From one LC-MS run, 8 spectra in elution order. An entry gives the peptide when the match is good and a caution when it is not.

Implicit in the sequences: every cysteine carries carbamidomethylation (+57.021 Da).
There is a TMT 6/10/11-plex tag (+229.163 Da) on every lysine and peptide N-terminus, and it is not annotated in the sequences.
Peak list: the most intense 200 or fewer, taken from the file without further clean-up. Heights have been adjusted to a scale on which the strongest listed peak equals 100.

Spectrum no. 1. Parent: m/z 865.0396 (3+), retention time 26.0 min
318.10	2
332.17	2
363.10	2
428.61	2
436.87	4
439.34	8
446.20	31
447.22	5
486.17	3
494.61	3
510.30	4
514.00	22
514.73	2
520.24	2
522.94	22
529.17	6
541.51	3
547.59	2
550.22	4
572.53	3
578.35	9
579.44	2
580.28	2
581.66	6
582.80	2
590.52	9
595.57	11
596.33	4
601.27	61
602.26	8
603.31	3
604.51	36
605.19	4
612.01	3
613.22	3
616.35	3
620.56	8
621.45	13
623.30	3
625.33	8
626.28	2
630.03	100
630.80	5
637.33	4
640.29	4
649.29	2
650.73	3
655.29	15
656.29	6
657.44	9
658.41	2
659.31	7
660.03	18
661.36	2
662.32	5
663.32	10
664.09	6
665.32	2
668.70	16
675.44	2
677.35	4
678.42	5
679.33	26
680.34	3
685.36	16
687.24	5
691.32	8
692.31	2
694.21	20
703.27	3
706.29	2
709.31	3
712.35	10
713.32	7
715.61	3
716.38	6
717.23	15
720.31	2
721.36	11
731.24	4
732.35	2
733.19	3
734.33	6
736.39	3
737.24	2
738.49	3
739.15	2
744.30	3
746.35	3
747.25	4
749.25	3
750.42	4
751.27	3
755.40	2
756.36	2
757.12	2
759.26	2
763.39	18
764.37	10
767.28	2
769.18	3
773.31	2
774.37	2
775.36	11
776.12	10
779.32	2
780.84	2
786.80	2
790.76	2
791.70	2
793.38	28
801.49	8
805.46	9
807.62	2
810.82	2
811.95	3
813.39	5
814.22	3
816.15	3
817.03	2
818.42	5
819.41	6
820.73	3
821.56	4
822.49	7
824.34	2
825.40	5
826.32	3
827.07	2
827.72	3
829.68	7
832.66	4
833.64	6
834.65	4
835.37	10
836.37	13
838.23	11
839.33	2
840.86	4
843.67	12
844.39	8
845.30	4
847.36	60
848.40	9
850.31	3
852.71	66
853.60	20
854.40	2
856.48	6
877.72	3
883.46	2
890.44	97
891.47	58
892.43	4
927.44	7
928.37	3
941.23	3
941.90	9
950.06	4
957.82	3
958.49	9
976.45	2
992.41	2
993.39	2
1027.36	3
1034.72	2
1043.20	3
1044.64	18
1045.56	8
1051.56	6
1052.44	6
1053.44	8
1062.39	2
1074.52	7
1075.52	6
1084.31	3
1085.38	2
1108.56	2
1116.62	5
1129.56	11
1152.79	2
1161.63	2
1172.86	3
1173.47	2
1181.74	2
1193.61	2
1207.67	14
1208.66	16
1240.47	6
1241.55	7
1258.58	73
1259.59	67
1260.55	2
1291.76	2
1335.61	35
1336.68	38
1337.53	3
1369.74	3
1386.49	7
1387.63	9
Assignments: y3 = 363.10 | b8(2+) = 522.94 | b3 = 578.35 | b3+i = 579.44 | b9(2+) = 604.51 | y11(2+) = 630.03 | b4-H2O = 661.36 | b4 = 679.33 | b4+i = 680.34 | y12(2+) = 694.21 | y13(2+) = 775.36 | y15(2+) = 852.71 | b6 = 890.44 | b6+i = 891.47 | b8 = 1044.64 | b8+i = 1045.56 | b9 = 1207.67 | y11 = 1258.58 | y11+i = 1259.59 | b10 = 1335.61 | y12 = 1386.49
Hits: {"NSM(+15.99)TPNPGYQPSMNTSDM(+31.99)MGR": "15%", "NSM(+15.99)TPNPGYQPSMNTSDMM(+31.99)GR": "15%", "NSM(+15.99)TPNPGYQPSM(+31.99)NTSDMMGR": "10%"}

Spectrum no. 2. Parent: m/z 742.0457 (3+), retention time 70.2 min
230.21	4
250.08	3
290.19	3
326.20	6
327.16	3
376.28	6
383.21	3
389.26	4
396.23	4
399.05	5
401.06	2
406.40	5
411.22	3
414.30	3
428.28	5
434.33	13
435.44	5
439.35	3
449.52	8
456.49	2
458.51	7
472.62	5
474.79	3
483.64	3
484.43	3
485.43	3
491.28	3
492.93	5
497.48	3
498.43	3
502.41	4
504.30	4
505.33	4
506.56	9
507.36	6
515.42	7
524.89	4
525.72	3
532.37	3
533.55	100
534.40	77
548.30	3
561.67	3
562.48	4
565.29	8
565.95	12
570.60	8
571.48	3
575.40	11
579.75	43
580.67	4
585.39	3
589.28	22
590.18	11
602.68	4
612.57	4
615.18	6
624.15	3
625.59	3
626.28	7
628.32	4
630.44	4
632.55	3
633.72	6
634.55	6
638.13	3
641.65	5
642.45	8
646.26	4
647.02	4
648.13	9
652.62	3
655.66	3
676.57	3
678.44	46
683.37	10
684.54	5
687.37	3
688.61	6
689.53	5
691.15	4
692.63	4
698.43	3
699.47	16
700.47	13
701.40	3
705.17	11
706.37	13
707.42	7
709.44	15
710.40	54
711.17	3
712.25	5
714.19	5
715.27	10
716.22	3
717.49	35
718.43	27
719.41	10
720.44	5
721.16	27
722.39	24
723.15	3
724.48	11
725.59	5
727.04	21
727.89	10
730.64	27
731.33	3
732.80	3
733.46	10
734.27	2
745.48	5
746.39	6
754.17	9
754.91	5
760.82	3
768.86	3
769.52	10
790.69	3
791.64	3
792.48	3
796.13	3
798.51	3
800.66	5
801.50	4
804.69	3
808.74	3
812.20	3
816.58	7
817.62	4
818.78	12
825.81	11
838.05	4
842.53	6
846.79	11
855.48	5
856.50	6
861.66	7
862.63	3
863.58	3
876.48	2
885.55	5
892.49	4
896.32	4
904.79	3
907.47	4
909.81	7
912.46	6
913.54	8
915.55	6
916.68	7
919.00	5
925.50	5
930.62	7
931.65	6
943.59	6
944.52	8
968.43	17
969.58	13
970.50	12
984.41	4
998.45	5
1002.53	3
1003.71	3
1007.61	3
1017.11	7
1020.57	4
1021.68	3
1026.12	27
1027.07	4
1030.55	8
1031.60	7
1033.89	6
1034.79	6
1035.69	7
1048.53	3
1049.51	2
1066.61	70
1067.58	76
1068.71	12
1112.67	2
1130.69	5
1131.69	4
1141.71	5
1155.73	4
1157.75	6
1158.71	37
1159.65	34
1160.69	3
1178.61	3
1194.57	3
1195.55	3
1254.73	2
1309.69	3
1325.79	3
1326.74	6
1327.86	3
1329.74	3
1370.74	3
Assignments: no ion series assigned
Hits: no reliable match

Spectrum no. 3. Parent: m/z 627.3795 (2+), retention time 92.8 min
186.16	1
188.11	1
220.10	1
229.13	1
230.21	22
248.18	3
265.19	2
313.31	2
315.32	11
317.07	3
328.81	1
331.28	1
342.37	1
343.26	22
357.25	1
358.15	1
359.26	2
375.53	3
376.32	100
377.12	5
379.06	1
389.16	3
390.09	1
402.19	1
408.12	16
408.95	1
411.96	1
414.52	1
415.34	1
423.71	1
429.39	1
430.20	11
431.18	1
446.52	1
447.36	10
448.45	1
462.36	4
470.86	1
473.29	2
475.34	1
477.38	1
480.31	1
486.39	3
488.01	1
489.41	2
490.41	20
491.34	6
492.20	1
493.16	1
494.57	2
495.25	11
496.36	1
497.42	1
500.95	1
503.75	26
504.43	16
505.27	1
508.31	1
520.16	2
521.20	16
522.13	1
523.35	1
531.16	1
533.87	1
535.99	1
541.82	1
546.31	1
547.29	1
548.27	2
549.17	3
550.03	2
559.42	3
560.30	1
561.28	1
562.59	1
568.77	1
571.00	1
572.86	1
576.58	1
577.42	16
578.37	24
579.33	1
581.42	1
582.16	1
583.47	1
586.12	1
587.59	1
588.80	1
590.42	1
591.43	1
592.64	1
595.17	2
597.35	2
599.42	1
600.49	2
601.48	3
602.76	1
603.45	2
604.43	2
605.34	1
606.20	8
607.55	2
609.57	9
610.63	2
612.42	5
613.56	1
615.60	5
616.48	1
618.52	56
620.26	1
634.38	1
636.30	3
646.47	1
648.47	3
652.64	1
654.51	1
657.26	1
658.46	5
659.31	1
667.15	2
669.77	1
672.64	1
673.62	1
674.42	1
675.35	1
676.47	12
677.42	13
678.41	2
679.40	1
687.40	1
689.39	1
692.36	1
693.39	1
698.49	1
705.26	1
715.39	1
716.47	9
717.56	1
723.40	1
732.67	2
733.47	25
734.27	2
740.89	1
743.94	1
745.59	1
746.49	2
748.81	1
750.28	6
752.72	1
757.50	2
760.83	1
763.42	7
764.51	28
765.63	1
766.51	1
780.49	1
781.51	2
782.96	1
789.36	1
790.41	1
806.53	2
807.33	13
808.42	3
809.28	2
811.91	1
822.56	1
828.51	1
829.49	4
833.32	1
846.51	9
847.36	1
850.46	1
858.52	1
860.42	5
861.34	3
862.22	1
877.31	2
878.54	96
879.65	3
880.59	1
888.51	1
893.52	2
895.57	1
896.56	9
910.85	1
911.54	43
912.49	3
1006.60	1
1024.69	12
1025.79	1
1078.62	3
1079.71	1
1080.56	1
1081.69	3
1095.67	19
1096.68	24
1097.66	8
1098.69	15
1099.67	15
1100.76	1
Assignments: a1 = 315.32 | b1 = 343.26 | y1 = 376.32 | y6-H2O(2+) = 447.36 | a2 = 462.36 | b2 = 490.41 | y2 = 491.34 | y2+i = 492.20 | b3-H2O = 559.42 | b3-H2O+i = 560.30 | b3 = 577.42 | y3 = 578.37 | y3+i = 579.33 | parent-H2O(2+) = 618.52 | a4 = 648.47 | b4-H2O = 658.46 | b4-H2O+i = 659.31 | b4 = 676.47 | y4 = 677.42 | y4+i = 678.41 | b5 = 763.42 | y5 = 764.51 | y5+i = 765.63 | b6-H2O = 860.42 | b6 = 878.54 | b6+i = 879.65 | y6-H2O = 893.52 | y6 = 911.54 | y6+i = 912.49
Hits: {"LFSVSDK": "99%"}
Modified residues: only the fixed ones
Elemental formula: C52[13C]8H98N10[15N]2O16
Intensity explained: 51%
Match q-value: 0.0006
Protein: Bifunctional purine biosynthesis protein ATIC (ATIC, P31939)
Order not shown by the fragments: none

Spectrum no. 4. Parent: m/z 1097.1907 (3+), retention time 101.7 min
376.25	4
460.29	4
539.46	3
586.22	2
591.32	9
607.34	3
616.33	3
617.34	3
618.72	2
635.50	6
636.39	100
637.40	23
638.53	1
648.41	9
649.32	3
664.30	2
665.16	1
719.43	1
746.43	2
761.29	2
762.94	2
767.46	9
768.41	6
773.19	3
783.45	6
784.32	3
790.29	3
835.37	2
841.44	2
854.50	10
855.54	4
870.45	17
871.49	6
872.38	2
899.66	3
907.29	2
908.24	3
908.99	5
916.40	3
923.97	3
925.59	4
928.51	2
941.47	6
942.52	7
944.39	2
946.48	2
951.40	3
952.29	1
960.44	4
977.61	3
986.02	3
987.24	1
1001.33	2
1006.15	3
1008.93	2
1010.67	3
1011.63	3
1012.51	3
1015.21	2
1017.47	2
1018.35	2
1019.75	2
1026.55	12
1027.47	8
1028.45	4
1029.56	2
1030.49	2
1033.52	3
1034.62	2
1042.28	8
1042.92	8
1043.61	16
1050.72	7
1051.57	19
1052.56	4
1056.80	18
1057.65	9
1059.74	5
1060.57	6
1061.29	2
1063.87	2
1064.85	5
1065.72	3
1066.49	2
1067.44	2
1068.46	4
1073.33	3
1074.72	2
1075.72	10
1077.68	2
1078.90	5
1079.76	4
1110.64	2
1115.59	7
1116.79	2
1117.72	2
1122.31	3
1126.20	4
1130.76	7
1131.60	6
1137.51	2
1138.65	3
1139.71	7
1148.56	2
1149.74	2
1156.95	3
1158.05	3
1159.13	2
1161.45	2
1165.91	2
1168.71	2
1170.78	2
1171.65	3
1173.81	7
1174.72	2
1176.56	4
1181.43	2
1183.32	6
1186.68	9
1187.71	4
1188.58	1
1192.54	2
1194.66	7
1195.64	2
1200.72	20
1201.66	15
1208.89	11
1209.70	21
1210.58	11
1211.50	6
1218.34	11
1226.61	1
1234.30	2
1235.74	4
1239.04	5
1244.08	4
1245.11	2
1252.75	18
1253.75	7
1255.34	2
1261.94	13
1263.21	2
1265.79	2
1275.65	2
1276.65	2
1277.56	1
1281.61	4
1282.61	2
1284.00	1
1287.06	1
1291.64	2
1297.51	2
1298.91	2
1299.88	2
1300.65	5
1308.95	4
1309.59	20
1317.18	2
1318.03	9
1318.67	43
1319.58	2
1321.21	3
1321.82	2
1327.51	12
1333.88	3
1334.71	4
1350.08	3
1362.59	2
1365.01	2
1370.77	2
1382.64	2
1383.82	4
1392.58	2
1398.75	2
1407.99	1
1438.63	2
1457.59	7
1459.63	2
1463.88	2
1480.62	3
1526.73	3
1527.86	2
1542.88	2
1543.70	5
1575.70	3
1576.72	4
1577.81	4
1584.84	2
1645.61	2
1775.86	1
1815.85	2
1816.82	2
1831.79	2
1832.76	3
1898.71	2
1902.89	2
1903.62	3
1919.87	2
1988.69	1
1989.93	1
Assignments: y1 = 376.25 | b2 = 460.29 | y2 = 539.46 | b3 = 591.32 | y3 = 636.39 | y3+i = 637.40 | b4 = 648.41 | b4+i = 649.32 | y4 = 783.45 | y4+i = 784.32 | y5 = 870.45 | y5+i = 871.49 | y6 = 941.47 | b8 = 1026.55 | b8+i = 1027.47 | b19-H2O(2+) = 1042.92 | y8 = 1115.59 | y8+i = 1116.79 | y9 = 1186.68 | y9+i = 1187.71 | b10 = 1194.66 | b10+i = 1195.64 | b25-H2O(2+) = 1318.03 | y24(2+) = 1321.21 | b25(2+) = 1327.51 | b12 = 1382.64 | b16 = 1815.85 | b16+i = 1816.82
Hits: {"TEMGPPPSPASTCSDASSIASSASM(+15.99)PYK isolated at M+1": "99%"}
Modified residues: oxidation on M25
Elemental formula: C132[13C]8H224N32[15N]2O50S3
Intensity explained: 29%
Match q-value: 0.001
Protein: E3 ubiquitin-protein ligase UBR5 (UBR5, O95071)
Order not shown by the fragments: T1-E2, P5-S8, P9-A10, S11-T12, C13-A16, S17-I19

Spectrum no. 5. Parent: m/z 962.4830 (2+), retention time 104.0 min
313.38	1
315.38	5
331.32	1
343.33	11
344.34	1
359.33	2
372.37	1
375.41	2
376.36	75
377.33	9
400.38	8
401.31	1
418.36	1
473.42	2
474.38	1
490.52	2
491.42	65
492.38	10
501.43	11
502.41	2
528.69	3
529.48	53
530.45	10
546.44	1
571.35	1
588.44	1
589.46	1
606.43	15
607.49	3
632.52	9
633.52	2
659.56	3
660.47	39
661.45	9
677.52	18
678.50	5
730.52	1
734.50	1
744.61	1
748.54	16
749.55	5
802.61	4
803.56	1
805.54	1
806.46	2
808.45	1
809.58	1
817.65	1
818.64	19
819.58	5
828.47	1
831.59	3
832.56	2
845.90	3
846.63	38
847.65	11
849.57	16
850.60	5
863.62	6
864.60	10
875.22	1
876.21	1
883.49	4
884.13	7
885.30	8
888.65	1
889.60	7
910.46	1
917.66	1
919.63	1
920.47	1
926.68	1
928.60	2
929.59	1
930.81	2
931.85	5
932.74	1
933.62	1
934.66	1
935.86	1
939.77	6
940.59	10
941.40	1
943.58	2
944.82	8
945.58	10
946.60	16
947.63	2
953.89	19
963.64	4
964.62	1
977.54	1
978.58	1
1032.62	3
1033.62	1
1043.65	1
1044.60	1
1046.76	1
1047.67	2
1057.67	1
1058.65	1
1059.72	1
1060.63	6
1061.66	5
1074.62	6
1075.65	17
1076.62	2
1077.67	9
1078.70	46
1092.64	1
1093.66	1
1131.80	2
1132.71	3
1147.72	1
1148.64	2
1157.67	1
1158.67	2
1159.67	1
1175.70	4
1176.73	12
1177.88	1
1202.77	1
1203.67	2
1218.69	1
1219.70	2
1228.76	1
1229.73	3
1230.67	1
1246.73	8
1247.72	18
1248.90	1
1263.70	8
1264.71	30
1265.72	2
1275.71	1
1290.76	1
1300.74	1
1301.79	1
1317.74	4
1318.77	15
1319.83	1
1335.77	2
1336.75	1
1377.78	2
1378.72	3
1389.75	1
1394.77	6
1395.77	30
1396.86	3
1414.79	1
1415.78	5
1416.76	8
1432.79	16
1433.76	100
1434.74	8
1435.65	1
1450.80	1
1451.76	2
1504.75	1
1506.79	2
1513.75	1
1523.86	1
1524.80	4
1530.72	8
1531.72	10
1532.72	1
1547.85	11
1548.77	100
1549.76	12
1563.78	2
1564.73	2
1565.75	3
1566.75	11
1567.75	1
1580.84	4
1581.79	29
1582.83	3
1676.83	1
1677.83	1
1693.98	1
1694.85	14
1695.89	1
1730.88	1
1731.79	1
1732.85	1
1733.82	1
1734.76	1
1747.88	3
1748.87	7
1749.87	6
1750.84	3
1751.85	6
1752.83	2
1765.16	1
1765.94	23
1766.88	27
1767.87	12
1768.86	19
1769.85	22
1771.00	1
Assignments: a1 = 315.38 | b1 = 343.33 | y1 = 376.36 | y1+i = 377.33 | b2 = 400.38 | b2+i = 401.31 | y2 = 491.42 | y2+i = 492.38 | a3 = 501.43 | b3 = 529.48 | b3+i = 530.45 | y3 = 606.43 | y3+i = 607.49 | a4 = 632.52 | y4-H2O = 659.56 | b4 = 660.47 | b4+i = 661.45 | y4 = 677.52 | y4+i = 678.50 | y5 = 748.54 | y5+i = 749.55 | a5 = 818.64 | y6-H2O = 831.59 | b5 = 846.63 | b5+i = 847.65 | y6 = 849.57 | y6+i = 850.60 | b6-H2O = 943.58 | y7-H2O = 945.58 | y7-NH3 = 946.60 | y7-NH3+i = 947.63 | parent-H2O(2+) = 953.89 | y8-H2O = 1060.63 | b7 = 1075.65 | b7+i = 1076.62 | y8 = 1078.70 | a8 = 1148.64 | b8-H2O = 1158.67 | b8 = 1176.73 | b8+i = 1177.88 | a9 = 1219.70 | b9-H2O = 1229.73 | y9-H2O = 1246.73 | b9 = 1247.72 | b9+i = 1248.90 | y9 = 1264.71 | y9+i = 1265.72 | b10 = 1318.77 | b10+i = 1319.83 | y10-H2O = 1377.78 | y10-NH3 = 1378.72 | y10 = 1395.77 | y10+i = 1396.86 | b11-H2O = 1415.78 | b11-NH3 = 1416.76 | b11 = 1433.76 | b11+i = 1434.74 | y11-H2O = 1506.79 | y11 = 1524.80 | b12-H2O = 1530.72 | b12-NH3 = 1531.72 | b12-NH3+i = 1532.72 | b12 = 1548.77 | b12+i = 1549.76 | y12-H2O = 1563.78 | y12 = 1581.79 | y12+i = 1582.83
Hits: {"LGEMWN(+0.98)NTAADDK": "50%", "LGEMWNN(+0.98)TAADDK": "50%"}

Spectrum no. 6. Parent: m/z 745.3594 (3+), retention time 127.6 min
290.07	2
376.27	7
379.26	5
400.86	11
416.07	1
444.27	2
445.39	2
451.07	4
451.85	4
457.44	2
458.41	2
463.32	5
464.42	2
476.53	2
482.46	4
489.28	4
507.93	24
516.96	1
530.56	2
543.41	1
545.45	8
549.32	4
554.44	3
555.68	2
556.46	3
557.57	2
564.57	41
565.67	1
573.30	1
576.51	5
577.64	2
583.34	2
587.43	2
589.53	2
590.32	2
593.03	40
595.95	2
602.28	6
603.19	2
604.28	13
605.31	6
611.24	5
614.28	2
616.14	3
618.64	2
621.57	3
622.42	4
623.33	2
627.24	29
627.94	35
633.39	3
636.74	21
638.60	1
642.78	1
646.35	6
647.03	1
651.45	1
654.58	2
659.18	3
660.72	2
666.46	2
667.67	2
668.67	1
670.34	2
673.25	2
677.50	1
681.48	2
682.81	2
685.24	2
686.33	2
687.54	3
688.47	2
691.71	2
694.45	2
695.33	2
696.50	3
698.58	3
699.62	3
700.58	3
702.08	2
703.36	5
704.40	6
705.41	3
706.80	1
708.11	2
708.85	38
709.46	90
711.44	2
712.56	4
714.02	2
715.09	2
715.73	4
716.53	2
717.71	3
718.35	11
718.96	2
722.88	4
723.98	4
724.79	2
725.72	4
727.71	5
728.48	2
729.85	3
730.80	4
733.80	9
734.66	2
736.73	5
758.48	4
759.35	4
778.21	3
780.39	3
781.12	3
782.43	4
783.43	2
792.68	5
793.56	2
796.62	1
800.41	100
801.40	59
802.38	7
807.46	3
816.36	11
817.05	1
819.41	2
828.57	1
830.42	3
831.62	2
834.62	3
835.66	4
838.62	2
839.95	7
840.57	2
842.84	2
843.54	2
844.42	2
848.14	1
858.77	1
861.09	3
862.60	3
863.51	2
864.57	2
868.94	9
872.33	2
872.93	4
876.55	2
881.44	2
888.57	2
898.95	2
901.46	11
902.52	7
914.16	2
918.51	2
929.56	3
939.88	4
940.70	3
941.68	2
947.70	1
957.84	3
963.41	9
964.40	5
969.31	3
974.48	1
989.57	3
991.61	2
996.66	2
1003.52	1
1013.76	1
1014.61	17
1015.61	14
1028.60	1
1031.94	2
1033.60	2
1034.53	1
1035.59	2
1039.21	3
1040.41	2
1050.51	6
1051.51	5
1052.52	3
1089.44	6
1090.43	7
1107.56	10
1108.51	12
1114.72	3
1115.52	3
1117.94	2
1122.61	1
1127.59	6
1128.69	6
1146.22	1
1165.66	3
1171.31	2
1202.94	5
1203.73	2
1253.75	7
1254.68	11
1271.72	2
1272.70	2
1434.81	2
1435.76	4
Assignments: y7(2+) = 400.86 | y4 = 489.28 | b7(2+) = 507.93 | y10-H2O(2+) = 545.45 | b8(2+) = 564.57 | b9(2+) = 593.03 | y5 = 604.28 | y5+i = 605.31 | b10(2+) = 636.74 | y6 = 703.36 | b11-H2O(2+) = 708.85 | b11(2+) = 718.35 | y7-H2O = 782.43 | y7 = 800.41 | y7+i = 801.40 | b5 = 830.42 | b5+i = 831.62 | b6 = 901.46 | b6+i = 902.52 | y8 = 963.41 | y8+i = 964.40 | b7 = 1014.61 | b7+i = 1015.61 | y9 = 1050.51 | y9+i = 1051.51 | y10 = 1107.56 | b8 = 1127.59 | b10-NH3 = 1254.68 | b11 = 1434.81
Hits: {"LDQEDALLGSYPVDD(-18.01)GCR": "55%", "LDQEDALLGSYPVD(-18.01)DGCR": "30%"}
Protein: Tubulin-folding cofactor B (TBCB, Q99426)

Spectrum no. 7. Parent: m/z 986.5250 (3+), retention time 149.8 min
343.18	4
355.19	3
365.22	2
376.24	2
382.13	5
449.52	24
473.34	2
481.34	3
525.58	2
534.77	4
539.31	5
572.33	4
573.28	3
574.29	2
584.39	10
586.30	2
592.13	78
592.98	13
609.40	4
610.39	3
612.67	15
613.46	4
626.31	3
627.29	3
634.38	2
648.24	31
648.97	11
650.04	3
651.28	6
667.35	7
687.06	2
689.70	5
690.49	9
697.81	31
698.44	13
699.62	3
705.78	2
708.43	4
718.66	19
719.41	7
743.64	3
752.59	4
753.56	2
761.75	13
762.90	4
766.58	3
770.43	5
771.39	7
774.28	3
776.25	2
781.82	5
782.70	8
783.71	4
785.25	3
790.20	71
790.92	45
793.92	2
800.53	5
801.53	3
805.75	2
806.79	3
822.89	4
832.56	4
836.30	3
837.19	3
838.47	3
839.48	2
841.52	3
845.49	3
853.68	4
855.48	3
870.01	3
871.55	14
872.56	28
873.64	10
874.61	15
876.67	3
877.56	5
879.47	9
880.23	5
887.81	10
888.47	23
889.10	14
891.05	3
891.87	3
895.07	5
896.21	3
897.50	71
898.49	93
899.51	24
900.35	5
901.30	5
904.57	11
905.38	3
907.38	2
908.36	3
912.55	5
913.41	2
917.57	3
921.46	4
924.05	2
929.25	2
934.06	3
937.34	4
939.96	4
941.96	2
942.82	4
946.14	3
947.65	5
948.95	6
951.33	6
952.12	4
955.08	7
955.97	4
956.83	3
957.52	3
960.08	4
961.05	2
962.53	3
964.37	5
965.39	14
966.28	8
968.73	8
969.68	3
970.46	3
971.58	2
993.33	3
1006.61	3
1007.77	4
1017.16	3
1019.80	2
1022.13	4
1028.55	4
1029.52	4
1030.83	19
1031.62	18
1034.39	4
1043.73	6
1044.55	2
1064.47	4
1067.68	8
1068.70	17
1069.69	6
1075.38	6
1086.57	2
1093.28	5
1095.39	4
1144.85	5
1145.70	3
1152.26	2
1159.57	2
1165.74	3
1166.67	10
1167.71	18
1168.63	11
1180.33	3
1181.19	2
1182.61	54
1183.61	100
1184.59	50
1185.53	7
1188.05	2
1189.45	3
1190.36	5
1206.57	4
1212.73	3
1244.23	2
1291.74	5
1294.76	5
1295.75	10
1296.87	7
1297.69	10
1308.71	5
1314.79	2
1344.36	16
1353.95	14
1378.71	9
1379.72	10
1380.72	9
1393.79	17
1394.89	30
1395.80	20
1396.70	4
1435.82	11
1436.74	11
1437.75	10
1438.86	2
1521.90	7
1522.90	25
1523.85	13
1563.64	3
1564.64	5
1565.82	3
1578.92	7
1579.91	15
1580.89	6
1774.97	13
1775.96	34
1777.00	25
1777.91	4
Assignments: y8(2+) = 449.52 | y5 = 572.33 | b11(2+) = 584.39 | b4 = 586.30 | y11(2+) = 592.13 | b14(2+) = 697.81 | y14(2+) = 718.66 | b7 = 771.39 | y15(2+) = 782.70 | b16(2+) = 790.20 | y7 = 800.53 | b8 = 872.56 | b8+i = 873.64 | y8-H2O or b18-H2O(2+) = 879.47 | b18(2+) = 888.47 | y8 = 897.50 | y9 = 1028.55 | b10 = 1068.70 | b10+i = 1069.69 | b11 = 1167.71 | b11+i = 1168.63 | y11 = 1182.61 | b13 = 1295.75 | b13+i = 1296.87 | y13 = 1378.71 | b14 = 1394.89 | b14+i = 1395.80 | y14 = 1435.82 | y14+i = 1436.74 | b15 = 1522.90 | b15+i = 1523.85 | b16 = 1579.91 | b16+i = 1580.89 | b18 = 1775.96 | b18+i = 1777.00
Hits: {"AVQ(+0.98)GGGATPVVGAVQGPVPGMPPMTQAPR": "55%", "AVQGGGATPVVGAVQ(+0.98)GPVPGMPPMTQAPR": "15%"}

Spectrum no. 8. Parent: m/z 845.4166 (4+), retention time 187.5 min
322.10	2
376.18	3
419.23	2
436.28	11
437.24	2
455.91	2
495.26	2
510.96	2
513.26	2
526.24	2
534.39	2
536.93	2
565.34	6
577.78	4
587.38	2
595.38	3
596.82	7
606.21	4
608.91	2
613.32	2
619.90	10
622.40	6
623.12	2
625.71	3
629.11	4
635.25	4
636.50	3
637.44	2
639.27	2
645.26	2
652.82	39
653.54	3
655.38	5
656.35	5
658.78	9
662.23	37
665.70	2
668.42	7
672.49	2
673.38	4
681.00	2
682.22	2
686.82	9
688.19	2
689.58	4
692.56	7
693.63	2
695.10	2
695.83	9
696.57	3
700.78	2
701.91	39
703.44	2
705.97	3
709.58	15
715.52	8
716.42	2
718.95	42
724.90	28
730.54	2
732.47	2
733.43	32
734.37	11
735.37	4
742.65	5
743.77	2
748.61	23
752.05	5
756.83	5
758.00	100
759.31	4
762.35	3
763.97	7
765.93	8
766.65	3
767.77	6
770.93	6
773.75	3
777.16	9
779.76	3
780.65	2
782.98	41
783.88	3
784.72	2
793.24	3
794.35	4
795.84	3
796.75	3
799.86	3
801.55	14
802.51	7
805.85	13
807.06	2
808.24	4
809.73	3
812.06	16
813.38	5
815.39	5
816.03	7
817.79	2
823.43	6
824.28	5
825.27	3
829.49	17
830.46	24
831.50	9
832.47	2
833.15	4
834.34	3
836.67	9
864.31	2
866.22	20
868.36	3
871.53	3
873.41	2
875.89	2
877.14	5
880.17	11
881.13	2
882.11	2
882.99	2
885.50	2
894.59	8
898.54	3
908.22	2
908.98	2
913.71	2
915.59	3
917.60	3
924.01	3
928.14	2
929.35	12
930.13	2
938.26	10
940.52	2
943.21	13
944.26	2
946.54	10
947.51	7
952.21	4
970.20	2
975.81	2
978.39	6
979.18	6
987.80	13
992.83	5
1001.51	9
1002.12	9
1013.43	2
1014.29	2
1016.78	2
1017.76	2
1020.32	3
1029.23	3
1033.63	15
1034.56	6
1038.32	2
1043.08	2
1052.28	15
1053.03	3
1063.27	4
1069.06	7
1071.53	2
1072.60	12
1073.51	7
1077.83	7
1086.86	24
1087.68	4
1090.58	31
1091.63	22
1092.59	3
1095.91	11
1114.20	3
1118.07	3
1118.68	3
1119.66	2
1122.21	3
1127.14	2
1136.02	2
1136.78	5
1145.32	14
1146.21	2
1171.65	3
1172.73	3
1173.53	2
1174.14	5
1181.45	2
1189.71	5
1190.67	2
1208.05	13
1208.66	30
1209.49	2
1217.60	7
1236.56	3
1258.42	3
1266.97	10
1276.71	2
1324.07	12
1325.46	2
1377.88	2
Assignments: y3 = 436.28 | y3+i = 437.24 | y4 = 565.34 | b12(2+) = 709.58 | y6 = 733.43 | y6+i = 734.37 | b13(2+) = 765.93 | b14(2+) = 801.55 | y7-H2O = 829.49 | y7-NH3 = 830.46 | y7-NH3+i = 831.50 | b15(2+) = 866.22 | b16(2+) = 894.59 | b17-H2O(2+) = 943.21 | y8 = 946.54 | y8+i = 947.51 | b18(2+) = 1001.51 | y9 = 1033.63 | y9+i = 1034.56 | b19(2+) = 1052.28 | y10-H2O = 1072.60 | b20-H2O(2+) = 1086.86 | y10 = 1090.58 | y10+i = 1091.63 | b20(2+) = 1095.91 | b21(2+) = 1145.32 | y11 = 1189.71 | y11+i = 1190.67 | b24(2+) = 1266.97 | b25(2+) = 1324.07
Hits: {"TEQGGAHFSVSSLAEGS(+27.99)VTSVGSVNPAENFR": "50%", "TEQGGAHFSVSSLAEGSVT(+27.99)SVGSVNPAENFR": "10%", "T(+27.99)EQGGAHFSVSSLAEGSVTSVGSVNPAENFR": "10%", "TEQGGAHFSVSSLAEGSVTS(+27.99)VGSVNPAENFR": "10%"}
Protein: X-ray repair cross-complementing protein 5 (XRCC5, P13010)

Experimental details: This sample is of Homo sapiens origin. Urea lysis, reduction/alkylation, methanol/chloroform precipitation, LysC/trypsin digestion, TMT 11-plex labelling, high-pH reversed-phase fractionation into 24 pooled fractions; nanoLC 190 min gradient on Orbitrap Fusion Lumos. Sample conditions: run type: fraction series; strain: Jurkat; material: cells; health: T-cell acute lymphoblastic leukemia cell line; time: 4 hours; tmt channels: vehicle (DMSO) x3, ALV1 1 µM, ALV2 1 µM; fraction: 8. The proteins underwent trypsin digestion. Precursors were fragmented using CID; instrument: Orbitrap Fusion Lumos. The fragment scans are low resolution (about ±0.5 m/z).